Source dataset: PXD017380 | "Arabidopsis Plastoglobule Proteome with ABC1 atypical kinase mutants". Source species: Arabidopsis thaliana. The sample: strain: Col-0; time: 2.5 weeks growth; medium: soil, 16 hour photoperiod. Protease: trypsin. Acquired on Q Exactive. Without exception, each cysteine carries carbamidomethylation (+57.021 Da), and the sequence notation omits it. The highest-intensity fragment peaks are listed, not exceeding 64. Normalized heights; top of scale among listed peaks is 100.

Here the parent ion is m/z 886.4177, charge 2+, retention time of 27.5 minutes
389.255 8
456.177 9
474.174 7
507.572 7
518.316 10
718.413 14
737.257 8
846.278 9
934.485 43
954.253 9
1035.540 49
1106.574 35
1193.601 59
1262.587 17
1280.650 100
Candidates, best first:
1. SSTSESSATSETVETLR - high
Elemental formula: C69H118N20O34
Intensity explained: 80%
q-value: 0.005
Neutral mass: 1770.821 Da
Residues the ladder does not order: S1-E5, S10-E11, T12-E14, T15-R17
Assigned peaks: y12 1280.650, y11 1193.601, y9 1035.540, y8 934.485, y10 1106.574, y6 718.413, y3 389.255